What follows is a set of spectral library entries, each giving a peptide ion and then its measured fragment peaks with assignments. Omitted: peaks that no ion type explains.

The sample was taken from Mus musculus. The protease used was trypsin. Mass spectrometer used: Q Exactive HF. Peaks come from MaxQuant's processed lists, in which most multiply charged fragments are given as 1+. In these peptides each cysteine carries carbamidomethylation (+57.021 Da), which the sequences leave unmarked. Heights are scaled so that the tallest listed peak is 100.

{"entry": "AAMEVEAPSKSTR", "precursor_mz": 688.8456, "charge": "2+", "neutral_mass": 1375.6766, "peakList": {"102.055": [7, "E immonium"], "104.053": [66, "M immonium"], "115.087": [15, "a2"], "141.102": [2, "internal-AP-CO"], "143.082": [13, "b2"], "169.097": [2, "internal-AP"], "175.119": [18, "y1"], "201.087": [9, "internal-EA"], "201.123": [9, "internal-EV-CO"], "203.085": [6, "internal-AM"], "229.118": [8, "internal-EV"], "233.095": [7, "internal-ME-CO"], "261.090": [55, "internal-ME"], "274.122": [25, "b3"], "300.155": [3, "internal-VEA"], "313.187": [7, "internal-PSK"], "332.127": [11, "internal-AME"], "358.161": [3, "internal-EVE"], "360.159": [13, "internal-MEV"], "363.198": [9, "y3"], "375.170": [14, "a4"], "403.164": [52, "b4"], "431.195": [6, "internal-AMEV"], "474.238": [4, "a5"], "487.767": [4, "y9++"], "502.233": [8, "b5"], "578.325": [3, "y5"], "658.351": [3, "y6-NH3"], "675.378": [100, "y6"], "746.415": [66, "y7"], "857.447": [3, "y8-H2O"], "875.458": [90, "y8"], "974.526": [44, "y9"], "1103.569": [28, "y10"], "1234.609": [12, "y11"], "1376.685": [21, "precursor"]}}
Certainty: high

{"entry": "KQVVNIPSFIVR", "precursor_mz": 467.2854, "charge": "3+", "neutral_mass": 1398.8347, "peakList": {"120.081": [28, "F immonium"], "157.098": [10, "internal-PS-CO"], "167.082": [3, "internal-PS-H2O"], "175.119": [17, "y1"], "185.092": [11, "internal-PS"], "200.140": [4, "internal-QV-CO"], "214.119": [5, "internal-VN"], "228.135": [5, "internal-QV"], "235.108": [2, "internal-SF"], "239.151": [4, "b2-H2O"], "240.135": [4, "b2-NH3"], "257.161": [9, "b2"], "274.188": [7, "y2"], "313.188": [5, "internal-VVN"], "314.150": [4, "internal-PSF-H2O"], "327.203": [4, "internal-QVV"], "332.161": [6, "internal-PSF"], "339.203": [3, "b3-NH3"], "348.192": [2, "internal-SFI"], "356.230": [11, "b3"], "370.246": [3, "y3-NH3"], "387.272": [10, "y3"], "441.247": [2, "internal-QVVN"], "445.245": [3, "internal-IPSF"], "455.299": [12, "b4"], "534.341": [21, "y4"], "552.315": [37, "b5-NH3"], "569.342": [34, "b5"], "621.373": [46, "y5"], "654.430": [3, "a6"], "665.399": [5, "b6-NH3"], "682.426": [14, "b6"], "700.415": [15, "y6-H2O"], "718.426": [100, "y6"]}}
Certainty: high